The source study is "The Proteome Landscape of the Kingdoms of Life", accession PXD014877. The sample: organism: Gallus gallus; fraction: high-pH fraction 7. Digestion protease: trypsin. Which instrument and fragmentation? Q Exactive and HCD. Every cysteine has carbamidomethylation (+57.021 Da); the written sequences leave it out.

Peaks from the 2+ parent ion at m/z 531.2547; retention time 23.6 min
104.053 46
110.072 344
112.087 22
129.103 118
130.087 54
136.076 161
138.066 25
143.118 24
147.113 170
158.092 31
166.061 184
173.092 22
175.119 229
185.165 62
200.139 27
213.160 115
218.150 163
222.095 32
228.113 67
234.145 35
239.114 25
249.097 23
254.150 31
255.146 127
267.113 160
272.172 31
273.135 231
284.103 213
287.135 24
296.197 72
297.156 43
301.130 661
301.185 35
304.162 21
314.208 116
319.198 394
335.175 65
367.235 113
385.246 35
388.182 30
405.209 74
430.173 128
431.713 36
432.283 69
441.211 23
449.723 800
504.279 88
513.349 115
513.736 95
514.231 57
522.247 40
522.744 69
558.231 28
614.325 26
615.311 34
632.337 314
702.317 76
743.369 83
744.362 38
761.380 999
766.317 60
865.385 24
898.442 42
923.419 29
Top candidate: YHEQVTER
ID confidence: 99%
Mods: none; Elemental formula: C45H68N14O16; Calculated monoisotopic mass: 1060.4938 Da; Intensity explained: 58%; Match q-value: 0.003; Residues whose order the peaks leave open: none
Assigned peaks: 761.38 [y6] | 449.72 [y7^2+] | 301.13 [b2] | 110.07 [Imm-H] | 632.34 [y5] | 273.14 [a2] | 175.12 [y1] | 136.08 [Imm-Y] | 430.17 [b3] | 504.28 [y4] | 743.37 [y6-H2O] | 405.21 [y3] | 522.74 [prec-NH3^2+] | 898.44 [y7] | 522.25 [prec-H2O^2+] | 615.31 [y5-NH3] | 158.09 [y1-NH3] | 388.18 [y3-NH3] | 558.23 [b4] | 614.33 [y5-H2O] | 287.14 [y2-NH3] | 441.21 [y7-NH3^2+] | 112.09 [Imm-R-NH3] | 304.16 [y2]